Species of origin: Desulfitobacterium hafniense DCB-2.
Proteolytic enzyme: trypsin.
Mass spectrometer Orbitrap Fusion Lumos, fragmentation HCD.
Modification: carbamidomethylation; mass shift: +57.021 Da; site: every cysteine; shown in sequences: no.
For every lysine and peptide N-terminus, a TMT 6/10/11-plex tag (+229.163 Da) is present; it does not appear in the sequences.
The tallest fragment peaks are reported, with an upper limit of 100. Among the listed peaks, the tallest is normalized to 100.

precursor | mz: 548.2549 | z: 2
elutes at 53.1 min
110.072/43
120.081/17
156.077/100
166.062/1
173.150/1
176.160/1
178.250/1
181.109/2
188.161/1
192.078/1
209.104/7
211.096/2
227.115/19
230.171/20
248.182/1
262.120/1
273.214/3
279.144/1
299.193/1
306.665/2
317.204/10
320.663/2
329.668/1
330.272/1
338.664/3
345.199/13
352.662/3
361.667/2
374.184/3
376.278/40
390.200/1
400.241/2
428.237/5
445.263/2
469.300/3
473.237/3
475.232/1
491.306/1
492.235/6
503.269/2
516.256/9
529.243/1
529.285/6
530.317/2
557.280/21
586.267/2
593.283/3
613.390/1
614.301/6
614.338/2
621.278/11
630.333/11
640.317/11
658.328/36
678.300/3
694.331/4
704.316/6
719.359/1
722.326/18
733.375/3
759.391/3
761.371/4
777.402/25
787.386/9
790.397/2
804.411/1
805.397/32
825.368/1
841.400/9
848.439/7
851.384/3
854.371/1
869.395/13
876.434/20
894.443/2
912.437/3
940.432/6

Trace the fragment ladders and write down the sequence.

The precursor ion (m/z 548.2549, charge 2+) has a neutral mass of 1094.495 Da.

From a start of water plus a proton (19.018), the y ions read from the C-terminal end:
y1 156.077: +137.059 = H
y2 227.115: +71.038 = A
y3 374.184: +147.069 = F
y4 475.232: +101.048 = T
MH+ exceeds the last y ion by 620.27, corresponding to a stretch of undetermined residues

b ladder (N-terminus first), start = proton (1.007):
b1 345.199: +344.192 = D with the terminal +229.16
b2 492.235: +147.036 = M(+15.99)
b3 621.278: +129.043 = E
b4 722.326: +101.048 = T
b5 869.395: +147.069 = F
b6 940.432: +71.037 = A
From the last b ion up to MH+ less water: 137.06 = H

It matches DM(ox)ETFAH, which is 1094.491 Da by calculation.

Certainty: 0.99
Ions assigned: 110.072 is imm(H) | 120.081 is imm(F) | 156.077 is y1 | 209.104 is y2-H2O | 227.115 is y2 | 230.171 is cleaved tag | 317.204 is a1 | 345.199 is b1 | 374.184 is y3 | 428.237 is b2-CH4SO | 475.232 is y4 | 492.235 is b2 | 516.256 is parent-CH4SO^2 | 557.280 is b3-CH4SO | 586.267 is y5-H2O | 593.283 is a3 | 621.278 is b3 | 658.328 is b4-CH4SO | 694.331 is a4 | 704.316 is b4-H2O | 722.326 is b4 | 805.397 is b5-CH4SO | 841.400 is a5 | 851.384 is b5-H2O | 869.395 is b5 | 876.434 is b6-CH4SO | 912.437 is a6 | 940.432 is b6